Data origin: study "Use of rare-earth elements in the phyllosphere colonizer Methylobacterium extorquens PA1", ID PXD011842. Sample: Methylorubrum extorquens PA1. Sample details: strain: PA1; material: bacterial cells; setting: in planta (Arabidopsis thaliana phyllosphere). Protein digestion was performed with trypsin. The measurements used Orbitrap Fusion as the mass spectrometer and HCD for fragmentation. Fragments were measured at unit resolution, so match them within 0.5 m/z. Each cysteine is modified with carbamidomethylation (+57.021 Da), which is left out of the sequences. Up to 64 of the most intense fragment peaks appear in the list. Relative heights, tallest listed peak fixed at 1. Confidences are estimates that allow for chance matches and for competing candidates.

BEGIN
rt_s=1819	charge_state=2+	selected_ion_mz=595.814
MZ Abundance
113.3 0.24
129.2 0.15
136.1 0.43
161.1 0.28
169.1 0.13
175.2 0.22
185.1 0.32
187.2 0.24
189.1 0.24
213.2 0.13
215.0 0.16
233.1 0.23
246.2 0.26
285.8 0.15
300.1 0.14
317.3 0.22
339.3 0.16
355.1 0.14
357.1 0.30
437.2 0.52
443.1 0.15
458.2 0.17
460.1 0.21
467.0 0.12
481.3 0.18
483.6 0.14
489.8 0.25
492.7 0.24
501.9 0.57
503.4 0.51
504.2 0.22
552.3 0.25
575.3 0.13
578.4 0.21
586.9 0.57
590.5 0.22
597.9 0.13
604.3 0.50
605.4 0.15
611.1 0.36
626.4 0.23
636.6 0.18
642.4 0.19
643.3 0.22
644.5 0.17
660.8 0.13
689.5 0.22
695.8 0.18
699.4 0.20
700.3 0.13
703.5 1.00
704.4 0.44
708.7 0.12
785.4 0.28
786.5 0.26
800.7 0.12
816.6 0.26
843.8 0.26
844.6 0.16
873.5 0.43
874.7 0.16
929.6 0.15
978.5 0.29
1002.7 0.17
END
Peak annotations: y4 (503.4); y5 +T (604.3); y6 +V (703.5); y7 +L (816.6); y8 +G (873.5); y8++ (437.2); y9 +E (1002.7); y9++ (501.9); b2 +GM (189.1); b3-H2O (300.1); b4-H2O (357.1); a2 (161.1); prec-H2O++ (586.9); y4 M+1 (504.2); y5 M+1 (605.4); y6 M+1 (704.4); y8 M+1 (874.7)
Best hit: GMEGLVTEARK
Match confidence: secure, 99%
Also possible: none
Mods: none
Bonds covered: 6 of 10
Order not shown by the fragments: G1-M2, E8-K11